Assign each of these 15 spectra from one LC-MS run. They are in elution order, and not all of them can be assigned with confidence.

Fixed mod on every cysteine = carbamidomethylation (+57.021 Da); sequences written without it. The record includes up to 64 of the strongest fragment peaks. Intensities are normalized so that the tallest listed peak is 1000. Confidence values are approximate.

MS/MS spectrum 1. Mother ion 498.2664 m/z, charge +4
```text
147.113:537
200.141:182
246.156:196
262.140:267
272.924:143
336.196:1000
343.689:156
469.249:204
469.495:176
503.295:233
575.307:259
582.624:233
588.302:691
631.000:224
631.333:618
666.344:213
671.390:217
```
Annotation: none
Proposed peptide: unknown

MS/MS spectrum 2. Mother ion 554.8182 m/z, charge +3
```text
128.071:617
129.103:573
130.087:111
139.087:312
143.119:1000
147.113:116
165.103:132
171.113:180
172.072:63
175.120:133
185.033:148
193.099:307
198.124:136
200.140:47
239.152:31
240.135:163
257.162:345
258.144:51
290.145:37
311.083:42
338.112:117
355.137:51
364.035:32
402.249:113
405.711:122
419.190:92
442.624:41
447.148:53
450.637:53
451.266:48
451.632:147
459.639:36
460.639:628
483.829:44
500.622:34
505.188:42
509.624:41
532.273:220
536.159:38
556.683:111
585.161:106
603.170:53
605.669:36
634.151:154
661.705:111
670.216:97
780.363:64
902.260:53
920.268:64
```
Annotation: none
Proposed peptide: unidentified

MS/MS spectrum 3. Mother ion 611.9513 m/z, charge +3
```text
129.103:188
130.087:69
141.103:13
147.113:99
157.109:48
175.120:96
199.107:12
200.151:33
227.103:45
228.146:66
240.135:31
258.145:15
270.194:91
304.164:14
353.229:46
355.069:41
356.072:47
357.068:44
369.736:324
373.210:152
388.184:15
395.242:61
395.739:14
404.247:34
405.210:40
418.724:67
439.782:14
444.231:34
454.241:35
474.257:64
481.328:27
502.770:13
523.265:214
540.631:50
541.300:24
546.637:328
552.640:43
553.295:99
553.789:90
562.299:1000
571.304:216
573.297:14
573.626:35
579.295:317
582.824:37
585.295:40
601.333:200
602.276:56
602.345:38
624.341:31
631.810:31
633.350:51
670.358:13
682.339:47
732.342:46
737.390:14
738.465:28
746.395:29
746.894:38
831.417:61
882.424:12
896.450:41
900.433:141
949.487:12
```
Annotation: none
Proposed peptide: none found

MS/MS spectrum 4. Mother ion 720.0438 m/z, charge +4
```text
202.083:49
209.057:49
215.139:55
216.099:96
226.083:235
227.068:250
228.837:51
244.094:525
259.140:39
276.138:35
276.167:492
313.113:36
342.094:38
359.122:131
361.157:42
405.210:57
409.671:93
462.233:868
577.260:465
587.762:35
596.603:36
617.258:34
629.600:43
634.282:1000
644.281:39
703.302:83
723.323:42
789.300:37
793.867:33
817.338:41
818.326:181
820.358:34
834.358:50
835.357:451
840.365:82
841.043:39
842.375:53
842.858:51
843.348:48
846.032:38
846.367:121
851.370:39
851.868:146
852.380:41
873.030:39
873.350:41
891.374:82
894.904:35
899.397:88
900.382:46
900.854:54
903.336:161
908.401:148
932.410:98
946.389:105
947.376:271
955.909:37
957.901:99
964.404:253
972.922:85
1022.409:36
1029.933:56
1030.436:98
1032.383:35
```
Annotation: none
Proposed peptide: no confident match

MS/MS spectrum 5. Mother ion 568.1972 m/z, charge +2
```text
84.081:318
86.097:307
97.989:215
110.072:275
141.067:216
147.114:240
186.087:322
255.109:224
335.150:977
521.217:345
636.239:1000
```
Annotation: 335.15 y2 +CR, 521.22 y4 +AD, 636.24 y5 +D, 186.09 b2 +AN, 255.11 b3-H3PO4
Proposed peptide: ANS[+79.9663]FDADCR (very strong)
Theoretical neutral mass: 1134.3801 Da; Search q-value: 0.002; From protein: Acetylcholine receptor subunit alpha-type acr-16 (acr-16, P48180)

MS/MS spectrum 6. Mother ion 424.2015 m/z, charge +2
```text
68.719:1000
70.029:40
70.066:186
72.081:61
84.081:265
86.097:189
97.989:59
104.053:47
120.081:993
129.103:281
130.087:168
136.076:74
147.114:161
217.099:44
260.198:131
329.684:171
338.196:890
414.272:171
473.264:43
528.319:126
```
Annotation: none
Proposed peptide: unassigned

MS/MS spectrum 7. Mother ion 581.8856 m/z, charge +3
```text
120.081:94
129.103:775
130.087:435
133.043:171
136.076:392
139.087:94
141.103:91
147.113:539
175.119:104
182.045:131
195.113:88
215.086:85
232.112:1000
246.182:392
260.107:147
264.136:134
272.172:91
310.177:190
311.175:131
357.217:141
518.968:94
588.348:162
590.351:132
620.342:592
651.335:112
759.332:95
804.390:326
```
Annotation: none
Proposed peptide: no confident match

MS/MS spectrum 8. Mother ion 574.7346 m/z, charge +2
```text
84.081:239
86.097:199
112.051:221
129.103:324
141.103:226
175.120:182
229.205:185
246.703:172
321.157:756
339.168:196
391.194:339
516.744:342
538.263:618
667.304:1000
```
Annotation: 175.12 y1 +R, 391.19 y3 +SE, 538.26 y4 +F, 667.30 y5 +E
Proposed peptide: QSS[+79.9663]VEFSER (weak) / QS[+79.9663]SVEFSER (weak)
The doubt is over which residue is modified.
From protein: Fibronectin type-III domain-containing protein (CELE_R07E4.1, H2KZC1)

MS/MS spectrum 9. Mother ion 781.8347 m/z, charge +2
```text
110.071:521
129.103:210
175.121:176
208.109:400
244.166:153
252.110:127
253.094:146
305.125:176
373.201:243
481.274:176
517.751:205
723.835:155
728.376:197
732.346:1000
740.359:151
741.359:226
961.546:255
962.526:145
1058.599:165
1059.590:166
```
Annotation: none
Proposed peptide: no peptide assigned

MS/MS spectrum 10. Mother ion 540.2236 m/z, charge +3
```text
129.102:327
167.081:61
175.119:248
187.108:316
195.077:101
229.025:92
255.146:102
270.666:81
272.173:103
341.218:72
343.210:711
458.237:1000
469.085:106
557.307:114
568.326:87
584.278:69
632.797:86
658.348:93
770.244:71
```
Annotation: none
Proposed peptide: no reliable match

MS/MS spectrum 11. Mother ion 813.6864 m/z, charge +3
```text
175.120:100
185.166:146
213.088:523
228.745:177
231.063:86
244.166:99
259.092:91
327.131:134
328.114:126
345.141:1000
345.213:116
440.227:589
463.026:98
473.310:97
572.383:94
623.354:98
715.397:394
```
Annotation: none
Proposed peptide: unknown

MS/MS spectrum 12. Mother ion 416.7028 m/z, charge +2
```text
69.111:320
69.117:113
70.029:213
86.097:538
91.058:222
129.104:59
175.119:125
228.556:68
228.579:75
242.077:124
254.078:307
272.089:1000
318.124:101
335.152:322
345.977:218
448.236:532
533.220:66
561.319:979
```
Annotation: none
Proposed peptide: no reliable match

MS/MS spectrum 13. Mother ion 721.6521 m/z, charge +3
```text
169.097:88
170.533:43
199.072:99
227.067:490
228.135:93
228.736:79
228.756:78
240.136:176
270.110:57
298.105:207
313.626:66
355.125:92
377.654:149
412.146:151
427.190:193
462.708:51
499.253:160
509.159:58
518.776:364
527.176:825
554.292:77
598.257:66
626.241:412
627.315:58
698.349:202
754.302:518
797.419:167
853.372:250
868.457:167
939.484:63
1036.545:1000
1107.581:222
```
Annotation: none
Proposed peptide: unassigned

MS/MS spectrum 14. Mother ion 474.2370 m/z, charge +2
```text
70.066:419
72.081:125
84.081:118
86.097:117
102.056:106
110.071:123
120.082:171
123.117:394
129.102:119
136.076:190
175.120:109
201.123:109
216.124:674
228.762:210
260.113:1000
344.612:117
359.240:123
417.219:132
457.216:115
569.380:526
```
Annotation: none
Proposed peptide: unidentified

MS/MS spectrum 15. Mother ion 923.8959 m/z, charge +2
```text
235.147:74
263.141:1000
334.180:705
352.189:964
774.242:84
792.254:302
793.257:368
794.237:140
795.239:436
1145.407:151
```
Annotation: none
Proposed peptide: no reliable match

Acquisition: Source organism: Caenorhabditis elegans. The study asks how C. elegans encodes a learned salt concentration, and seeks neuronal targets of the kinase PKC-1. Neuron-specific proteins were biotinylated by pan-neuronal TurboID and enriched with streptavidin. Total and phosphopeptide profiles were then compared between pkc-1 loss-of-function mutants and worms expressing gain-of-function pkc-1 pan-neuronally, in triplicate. Sample details: material: whole animals, neuronal proteins labelled by TurboID; genotype: pan-neuronal pkc-1(A160E) gain of function; pan-neuronal TurboID; time: young adult; extract: streptavidin-enriched proteins, phosphopeptides. Proteolytic enzyme: trypsin. How were the spectra acquired? On Q Exactive HF, using HCD.